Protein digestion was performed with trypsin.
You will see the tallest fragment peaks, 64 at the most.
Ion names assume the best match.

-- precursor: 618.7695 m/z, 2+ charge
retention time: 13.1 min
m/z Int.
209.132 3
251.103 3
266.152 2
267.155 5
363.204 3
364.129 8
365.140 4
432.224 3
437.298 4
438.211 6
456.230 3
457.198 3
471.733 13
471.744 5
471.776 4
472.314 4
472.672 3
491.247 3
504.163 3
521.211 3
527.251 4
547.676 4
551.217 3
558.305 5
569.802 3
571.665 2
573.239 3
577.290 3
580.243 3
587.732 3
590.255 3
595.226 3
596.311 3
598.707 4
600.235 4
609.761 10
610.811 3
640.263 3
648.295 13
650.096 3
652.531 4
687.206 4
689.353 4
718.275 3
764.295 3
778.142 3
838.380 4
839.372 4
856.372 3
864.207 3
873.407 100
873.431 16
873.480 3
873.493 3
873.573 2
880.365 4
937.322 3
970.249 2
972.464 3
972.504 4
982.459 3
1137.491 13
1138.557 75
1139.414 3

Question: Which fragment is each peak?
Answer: 432.224 [y3 +QER] | 648.295 [y5 +ES] | 873.407 [y7 +PQ] | 972.464 [y8 +V] | 364.129 [b3 +S[+79.9663]PV] | 718.275 [b6 +PQE] | 856.372 [y7-NH3] | 266.152 [b3-H3PO4] | 363.204 [b4-H3PO4] | 609.761 [precursor-H2O(2+)]

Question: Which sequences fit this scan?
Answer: S[+79.9663]PVPQESQER
Chance of being right: 99%

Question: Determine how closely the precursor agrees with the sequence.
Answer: Theoretical m/z = 618.7664, thus error = +4.9 ppm.

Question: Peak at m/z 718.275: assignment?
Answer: m/z 718.275 corresponds to b6, i.e. the first 6 residues (SPVPQE), charge 1+.

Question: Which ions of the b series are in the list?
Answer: b3 and b6.

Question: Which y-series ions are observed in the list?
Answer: y3, y5, y7 and y8.